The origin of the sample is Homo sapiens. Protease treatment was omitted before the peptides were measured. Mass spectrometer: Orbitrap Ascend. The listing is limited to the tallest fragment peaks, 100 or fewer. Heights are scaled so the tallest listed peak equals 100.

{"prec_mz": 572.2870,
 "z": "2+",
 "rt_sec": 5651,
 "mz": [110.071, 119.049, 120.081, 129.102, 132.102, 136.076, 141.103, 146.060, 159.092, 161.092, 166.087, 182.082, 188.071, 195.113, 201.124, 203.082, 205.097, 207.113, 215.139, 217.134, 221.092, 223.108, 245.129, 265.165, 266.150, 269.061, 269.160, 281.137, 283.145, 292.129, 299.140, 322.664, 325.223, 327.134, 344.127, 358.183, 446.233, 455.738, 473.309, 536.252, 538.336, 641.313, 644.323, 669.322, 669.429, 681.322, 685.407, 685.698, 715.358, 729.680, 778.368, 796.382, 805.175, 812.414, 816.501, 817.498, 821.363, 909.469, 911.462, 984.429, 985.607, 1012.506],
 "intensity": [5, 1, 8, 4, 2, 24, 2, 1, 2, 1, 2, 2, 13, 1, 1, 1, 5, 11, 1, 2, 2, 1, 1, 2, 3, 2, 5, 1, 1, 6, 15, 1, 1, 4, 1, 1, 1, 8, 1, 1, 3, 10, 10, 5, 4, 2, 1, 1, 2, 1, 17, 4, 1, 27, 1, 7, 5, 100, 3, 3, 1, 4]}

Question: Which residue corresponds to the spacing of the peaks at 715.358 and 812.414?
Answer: Observed difference: 97.056. Matching residue: proline (P). Residue mass: 97.053.

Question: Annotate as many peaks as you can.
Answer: 132.102 is y1, 269.160 is y2, 644.323 is y5, 322.664 is y5++, 715.358 is y6, 358.183 is y6++, 812.414 is y7, 909.469 is y8, 207.113 is a2, 195.113 is int PP, 217.134 is int PF-CO, 245.129 is int PF, 266.150 is int PPA, 641.313 is int PPAPFM, 681.322 is int PAPFMH, 110.071 is immonium H, 120.081 is immonium F, 136.076 is immonium Y

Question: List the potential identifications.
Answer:
#1 AYPPAPFMHI - very strong, 99%